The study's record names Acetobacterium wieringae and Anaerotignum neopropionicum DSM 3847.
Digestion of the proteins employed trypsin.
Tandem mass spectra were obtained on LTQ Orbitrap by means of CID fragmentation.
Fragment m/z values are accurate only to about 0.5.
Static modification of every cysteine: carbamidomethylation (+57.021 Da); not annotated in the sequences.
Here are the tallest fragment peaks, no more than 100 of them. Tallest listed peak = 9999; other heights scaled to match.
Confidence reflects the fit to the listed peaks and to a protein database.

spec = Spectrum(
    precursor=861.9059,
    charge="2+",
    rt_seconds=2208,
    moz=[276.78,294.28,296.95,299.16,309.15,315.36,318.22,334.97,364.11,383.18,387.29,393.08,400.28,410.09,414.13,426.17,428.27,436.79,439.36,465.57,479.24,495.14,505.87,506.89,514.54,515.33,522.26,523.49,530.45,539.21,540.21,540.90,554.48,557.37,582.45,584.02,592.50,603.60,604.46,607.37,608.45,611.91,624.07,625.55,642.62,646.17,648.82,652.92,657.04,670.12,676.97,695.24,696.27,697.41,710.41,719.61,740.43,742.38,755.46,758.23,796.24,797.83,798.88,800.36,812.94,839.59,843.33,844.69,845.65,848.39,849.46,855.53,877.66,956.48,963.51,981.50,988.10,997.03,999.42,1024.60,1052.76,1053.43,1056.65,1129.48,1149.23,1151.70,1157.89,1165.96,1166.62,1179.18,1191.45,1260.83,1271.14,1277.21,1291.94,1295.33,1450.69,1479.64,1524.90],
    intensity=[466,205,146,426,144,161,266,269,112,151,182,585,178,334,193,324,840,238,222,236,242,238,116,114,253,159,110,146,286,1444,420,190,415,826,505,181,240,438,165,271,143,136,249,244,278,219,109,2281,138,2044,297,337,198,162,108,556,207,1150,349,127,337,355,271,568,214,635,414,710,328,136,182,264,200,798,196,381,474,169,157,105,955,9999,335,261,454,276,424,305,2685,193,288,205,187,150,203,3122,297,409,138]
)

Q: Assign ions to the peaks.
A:
1053.43 → y8
1295.33 → y10
1166.62 → y9
670.12 → b6
539.21 → b5-H2O
742.38 → y5
428.27 → b4
557.37 → b5
956.48 → y7
582.45 → y4
1479.64 → y12
981.50 → b9
855.53 → y6
740.43 → y12++

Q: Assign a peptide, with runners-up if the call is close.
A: ENAIEIPTLCYDER - confident, 99%